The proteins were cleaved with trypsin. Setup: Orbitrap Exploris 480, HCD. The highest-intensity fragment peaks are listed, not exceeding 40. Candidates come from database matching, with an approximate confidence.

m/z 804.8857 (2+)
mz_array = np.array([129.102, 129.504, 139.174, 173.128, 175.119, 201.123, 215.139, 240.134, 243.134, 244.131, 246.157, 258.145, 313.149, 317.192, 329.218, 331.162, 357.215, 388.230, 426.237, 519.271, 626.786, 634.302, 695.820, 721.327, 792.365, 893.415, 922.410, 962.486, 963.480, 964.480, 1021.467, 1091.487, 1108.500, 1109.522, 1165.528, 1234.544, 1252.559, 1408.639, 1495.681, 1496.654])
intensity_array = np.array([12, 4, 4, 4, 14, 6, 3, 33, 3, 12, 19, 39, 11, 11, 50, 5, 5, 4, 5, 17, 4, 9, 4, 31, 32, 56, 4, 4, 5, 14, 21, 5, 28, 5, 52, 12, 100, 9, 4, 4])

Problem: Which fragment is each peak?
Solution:
- y1, 175.119
- y2, 246.157
- y3, 317.192
- y4, 388.230
- y5, 519.271
- y6, 634.302
- y7, 721.327
- y8, 792.365
- y9, 893.415
- y10, 1021.467
- y11, 1108.500
- y12, 1165.528
- y13, 1252.559
- y13^2+, 626.786
- y15, 1408.639
- y16, 1495.681
- b2, 201.123
- b3, 258.145
- b4, 357.215
- y11-NH3, 1091.487
- y13-H2O, 1234.544
- y15-H2O^2+, 695.820
- b3-H2O, 240.134
- b5-H2O, 426.237
- a2, 173.128
- a4, 329.218
- internal SGV, 244.131
- internal SGVS, 331.162

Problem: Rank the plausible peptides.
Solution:
* ISGVSGSQTASDMAAAR, 0.99

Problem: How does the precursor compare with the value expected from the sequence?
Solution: Since the calculated m/z is 804.8859, the error works out to -0.3 ppm.

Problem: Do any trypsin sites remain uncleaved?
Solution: No missed cleavages.